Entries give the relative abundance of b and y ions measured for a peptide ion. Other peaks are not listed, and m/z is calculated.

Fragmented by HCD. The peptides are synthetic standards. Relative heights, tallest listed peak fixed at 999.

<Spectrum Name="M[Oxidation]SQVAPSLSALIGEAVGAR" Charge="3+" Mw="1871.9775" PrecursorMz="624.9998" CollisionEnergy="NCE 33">
<MZ>175.119 235.075 246.156 303.178 363.133 386.719 402.246 462.202 473.283 533.239 602.326 622.354 630.292 659.347 717.324 772.431 830.408 885.515 917.440 956.552 988.477 1043.584 1101.561 1340.753</MZ>
<rel>73 29 27 95 74 14 92 115 156 268 149 6 12 999 68 469 41 136 28 55 98 60 41 10</rel>
<assignment>"y1" "b2" "y2" "y3" "b3" "y8++" "y4" "b4" "y5" "b5" "y6" "y13++" "b6" "y7" "b7" "y8" "b8" "y9" "b9" "y10" "b10" "y11" "b11" "y14"</assignment>
</Spectrum>

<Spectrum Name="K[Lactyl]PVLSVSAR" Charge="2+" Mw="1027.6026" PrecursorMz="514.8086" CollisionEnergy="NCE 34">
<MZ>175.119 298.176 333.188 397.245 414.751 432.257 510.329 519.289 632.373 731.441 828.494</MZ>
<rel>818 176 34 365 246 72 25 459 721 599 999</rel>
<assignment>"y1" "b2" "y3" "b3" "y8++" "y4" "b4" "y5" "y6" "y7" "y8"</assignment>
</Spectrum>

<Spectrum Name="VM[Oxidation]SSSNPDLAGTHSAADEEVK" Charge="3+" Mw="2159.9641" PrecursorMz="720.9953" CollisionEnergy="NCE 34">
<MZ>147.113 246.181 247.111 334.143 375.224 381.187 421.175 493.233 504.266 543.757 572.267 607.786 619.293 622.250 664.328 761.368 770.368 827.389 834.330 848.400 870.905 914.421 957.937 985.458 1031.455 1086.506 1143.528 1214.565 1327.649 1442.676 1539.729</MZ>
<rel>404 457 525 143 71 18 37 117 270 57 108 143 69 71 239 404 999 131 37 388 80 120 280 345 28 216 631 503 163 81 251</rel>
<assignment>"y1" "y2" "b2" "b3" "y3" "y7++" "b4" "y9++" "y4" "y10++" "y11++" "y12++" "y5" "b6" "y13++" "y7" "y15++" "y16++" "b8" "y8" "y17++" "y18++" "y19++" "y9" "y20++" "y10" "y11" "y12" "y13" "y14" "y15"</assignment>
</Spectrum>

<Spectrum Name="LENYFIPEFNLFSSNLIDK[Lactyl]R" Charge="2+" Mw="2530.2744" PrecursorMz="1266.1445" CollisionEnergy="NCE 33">
<MZ>175.119 243.134 357.177 375.235 490.262 520.240 603.346 667.309 780.393 830.473 917.505 1004.537 1151.605 1264.690 1378.733 1525.801 1751.896 1864.980</MZ>
<rel>96 173 270 721 99 103 31 72 29 37 52 153 129 66 75 76 999 83</rel>
<assignment>"y1" "b2" "b3" "y2" "y3" "b4" "y4" "b5" "b6" "y6" "y7" "y8" "y9" "y10" "y11" "y12" "y14" "y15"</assignment>
</Spectrum>

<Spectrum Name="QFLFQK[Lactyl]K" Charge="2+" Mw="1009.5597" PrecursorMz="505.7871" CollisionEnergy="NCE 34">
<MZ>147.113 276.134 311.682 347.229 368.224 389.218 475.287 536.287 622.356 735.440 864.461 882.508</MZ>
<rel>292 201 57 911 17 135 326 19 999 561 41 100</rel>
<assignment>"y1" "b2" "y4++" "y2" "y5++" "b3" "y3" "b4" "y4" "y5" "b6" "y6"</assignment>
</Spectrum>

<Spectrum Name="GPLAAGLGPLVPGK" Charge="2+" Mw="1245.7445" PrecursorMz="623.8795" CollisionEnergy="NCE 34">
<MZ>147.113 155.081 204.134 268.166 301.187 339.203 400.255 410.240 467.261 580.345 610.392 667.414 780.498 837.519 908.556 946.572 979.594</MZ>
<rel>216 324 113 292 999 123 65 73 44 62 48 127 33 126 145 33 121</rel>
<assignment>"y1" "b2" "y2" "b3" "y3" "b4" "y4" "b5" "b6" "b7" "y6" "y7" "y8" "y9" "y10" "b11" "y11"</assignment>
</Spectrum>